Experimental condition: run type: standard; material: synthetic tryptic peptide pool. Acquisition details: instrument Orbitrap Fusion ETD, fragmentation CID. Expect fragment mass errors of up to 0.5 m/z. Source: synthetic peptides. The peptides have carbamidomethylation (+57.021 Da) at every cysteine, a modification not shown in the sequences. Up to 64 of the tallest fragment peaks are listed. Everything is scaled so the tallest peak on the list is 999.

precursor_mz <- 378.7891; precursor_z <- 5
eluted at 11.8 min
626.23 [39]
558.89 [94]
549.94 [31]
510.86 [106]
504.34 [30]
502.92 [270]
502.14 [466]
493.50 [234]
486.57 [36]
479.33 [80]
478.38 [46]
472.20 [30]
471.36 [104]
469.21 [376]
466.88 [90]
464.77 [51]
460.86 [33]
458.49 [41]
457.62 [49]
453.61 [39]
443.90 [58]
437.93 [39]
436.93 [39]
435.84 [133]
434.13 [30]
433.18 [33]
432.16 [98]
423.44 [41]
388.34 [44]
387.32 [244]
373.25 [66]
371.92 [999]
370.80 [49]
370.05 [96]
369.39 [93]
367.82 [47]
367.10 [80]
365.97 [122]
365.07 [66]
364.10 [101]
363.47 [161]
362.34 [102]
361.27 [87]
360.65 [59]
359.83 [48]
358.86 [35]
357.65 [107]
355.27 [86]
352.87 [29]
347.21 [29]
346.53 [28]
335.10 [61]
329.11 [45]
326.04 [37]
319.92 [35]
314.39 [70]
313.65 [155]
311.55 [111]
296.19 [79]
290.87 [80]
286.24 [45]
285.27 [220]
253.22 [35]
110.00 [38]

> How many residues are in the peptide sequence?
Its length is 16 residues.

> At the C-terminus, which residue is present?
Residue: arginine (R).

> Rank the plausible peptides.
QKYPHHASAIMGHQER (highly likely, 95%)

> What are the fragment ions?
110.00: immonium H, 285.27: y4^2, 313.65: y5^2, 432.16: y3, 433.18: y3 13C, 471.36: y8^2, 502.14: b9-18^2 or b9-17^2, 510.86: b9^2, 626.23: y5

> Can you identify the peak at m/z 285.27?
The annotation at m/z 285.27 is y4^2, which stands for the last 4 residues (HQER), charge 2+.